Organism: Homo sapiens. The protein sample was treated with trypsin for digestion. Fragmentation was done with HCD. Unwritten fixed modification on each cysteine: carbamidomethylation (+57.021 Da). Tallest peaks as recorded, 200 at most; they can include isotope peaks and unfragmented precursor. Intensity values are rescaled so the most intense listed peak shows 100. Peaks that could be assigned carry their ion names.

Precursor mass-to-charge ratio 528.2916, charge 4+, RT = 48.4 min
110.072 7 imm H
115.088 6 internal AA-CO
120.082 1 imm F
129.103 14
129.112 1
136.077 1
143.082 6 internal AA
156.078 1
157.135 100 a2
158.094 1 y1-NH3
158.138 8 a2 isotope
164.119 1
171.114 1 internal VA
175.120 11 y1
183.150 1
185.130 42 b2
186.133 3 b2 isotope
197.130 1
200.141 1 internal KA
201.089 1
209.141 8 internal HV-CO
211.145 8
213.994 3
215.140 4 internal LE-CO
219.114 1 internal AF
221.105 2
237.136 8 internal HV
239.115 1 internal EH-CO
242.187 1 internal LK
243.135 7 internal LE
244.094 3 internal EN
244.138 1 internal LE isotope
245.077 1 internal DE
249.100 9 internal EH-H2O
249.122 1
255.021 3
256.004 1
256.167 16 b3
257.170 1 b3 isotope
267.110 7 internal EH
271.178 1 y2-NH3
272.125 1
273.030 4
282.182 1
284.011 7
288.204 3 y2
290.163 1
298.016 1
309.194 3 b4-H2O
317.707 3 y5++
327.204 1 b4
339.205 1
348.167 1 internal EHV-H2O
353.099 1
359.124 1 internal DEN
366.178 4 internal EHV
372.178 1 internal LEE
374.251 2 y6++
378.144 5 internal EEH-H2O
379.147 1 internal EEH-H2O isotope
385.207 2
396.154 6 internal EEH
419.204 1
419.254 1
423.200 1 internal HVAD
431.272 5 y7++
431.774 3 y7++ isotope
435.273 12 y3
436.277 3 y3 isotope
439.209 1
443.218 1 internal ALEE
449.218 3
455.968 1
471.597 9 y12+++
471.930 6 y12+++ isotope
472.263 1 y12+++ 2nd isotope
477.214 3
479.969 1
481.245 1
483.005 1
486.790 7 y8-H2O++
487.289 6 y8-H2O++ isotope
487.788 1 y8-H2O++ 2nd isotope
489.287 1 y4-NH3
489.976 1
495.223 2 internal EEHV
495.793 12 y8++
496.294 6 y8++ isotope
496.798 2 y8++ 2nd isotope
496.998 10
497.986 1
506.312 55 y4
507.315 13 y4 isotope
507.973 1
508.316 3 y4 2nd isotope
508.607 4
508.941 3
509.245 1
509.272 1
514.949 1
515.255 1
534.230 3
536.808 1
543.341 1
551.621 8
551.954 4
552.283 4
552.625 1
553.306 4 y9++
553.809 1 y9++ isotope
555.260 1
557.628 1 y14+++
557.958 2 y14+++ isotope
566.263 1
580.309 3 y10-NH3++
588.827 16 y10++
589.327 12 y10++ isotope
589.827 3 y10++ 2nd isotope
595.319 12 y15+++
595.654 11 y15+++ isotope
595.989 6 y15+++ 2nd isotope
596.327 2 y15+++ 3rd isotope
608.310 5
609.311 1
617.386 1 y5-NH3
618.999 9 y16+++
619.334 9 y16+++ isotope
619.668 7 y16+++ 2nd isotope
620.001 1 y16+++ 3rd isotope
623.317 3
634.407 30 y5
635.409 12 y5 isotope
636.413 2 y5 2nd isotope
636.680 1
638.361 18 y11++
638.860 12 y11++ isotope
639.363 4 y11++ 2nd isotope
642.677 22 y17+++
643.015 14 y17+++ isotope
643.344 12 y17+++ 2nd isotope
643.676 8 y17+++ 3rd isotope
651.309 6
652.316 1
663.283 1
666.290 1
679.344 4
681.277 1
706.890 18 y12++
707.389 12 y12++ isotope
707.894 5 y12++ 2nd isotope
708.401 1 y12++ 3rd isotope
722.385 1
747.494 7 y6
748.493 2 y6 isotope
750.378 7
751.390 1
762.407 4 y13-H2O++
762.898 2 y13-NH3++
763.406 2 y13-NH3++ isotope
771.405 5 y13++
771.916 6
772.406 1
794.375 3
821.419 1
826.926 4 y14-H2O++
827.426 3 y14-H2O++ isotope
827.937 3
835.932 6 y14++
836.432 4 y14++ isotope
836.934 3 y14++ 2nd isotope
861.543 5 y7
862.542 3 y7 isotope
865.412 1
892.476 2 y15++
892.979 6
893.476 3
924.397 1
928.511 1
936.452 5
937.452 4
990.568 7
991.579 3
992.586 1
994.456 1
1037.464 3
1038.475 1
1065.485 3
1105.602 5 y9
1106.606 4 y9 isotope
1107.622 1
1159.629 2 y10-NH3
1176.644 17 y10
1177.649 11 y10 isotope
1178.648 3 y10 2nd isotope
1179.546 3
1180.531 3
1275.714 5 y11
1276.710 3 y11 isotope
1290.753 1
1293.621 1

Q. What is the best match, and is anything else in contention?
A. ALAALEEHVADENLKAFLR
Estimated confidence: 0.99

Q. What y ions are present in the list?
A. y1, y2, y3, y4, y5, y6, y7, y8, y9, y10, y11, y12, y13, y14, y15, y16 and y17.

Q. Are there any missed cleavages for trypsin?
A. No cut occurred after K15, so the count is 1.